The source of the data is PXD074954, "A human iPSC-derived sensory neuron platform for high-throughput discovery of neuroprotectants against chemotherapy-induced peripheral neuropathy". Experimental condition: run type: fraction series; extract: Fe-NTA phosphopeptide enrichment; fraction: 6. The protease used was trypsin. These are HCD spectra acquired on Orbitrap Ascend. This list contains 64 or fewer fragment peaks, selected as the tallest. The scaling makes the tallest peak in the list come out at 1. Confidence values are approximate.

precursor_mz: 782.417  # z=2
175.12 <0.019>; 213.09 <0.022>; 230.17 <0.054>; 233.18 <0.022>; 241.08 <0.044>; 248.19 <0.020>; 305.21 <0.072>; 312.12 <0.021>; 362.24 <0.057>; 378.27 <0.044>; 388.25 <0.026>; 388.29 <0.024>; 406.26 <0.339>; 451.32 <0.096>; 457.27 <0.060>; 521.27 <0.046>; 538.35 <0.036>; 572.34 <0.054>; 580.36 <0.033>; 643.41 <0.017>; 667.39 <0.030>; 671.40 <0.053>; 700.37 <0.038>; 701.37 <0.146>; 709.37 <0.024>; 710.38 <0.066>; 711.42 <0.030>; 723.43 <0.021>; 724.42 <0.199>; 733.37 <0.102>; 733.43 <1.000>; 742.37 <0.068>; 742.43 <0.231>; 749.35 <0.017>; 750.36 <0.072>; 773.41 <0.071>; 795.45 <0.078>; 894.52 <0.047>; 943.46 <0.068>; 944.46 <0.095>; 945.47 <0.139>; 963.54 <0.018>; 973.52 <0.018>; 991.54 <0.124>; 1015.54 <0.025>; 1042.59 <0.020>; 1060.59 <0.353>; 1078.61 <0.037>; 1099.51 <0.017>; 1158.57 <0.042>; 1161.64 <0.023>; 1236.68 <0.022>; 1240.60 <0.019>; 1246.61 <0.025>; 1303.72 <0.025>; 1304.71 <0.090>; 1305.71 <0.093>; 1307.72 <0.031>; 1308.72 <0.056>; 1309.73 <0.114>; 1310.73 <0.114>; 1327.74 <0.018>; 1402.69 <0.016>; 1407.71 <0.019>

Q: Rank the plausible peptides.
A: (tmtpro)-TPS(ph)VAGSEK(tmtpro)
Chance of being right: 99%

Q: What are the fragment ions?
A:
mz,ion
305.21,tag ion
378.27,a1
406.26,b1
451.32,y1
572.34,b3-H3PO4
580.36,y2
667.39,y3
671.40,b4-H3PO4
724.42,y4
733.43,precursor-H3PO4^2+
742.43,b5-H3PO4
773.41,precursor-H2O^2+
795.45,y5
894.52,y6
963.54,y7-H3PO4
1015.54,b8-H3PO4
1060.59,y8-H3PO4
1158.57,y8

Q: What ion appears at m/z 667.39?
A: m/z 667.39 is identified as y3, representing the last 3 residues (SEK), charge 1+.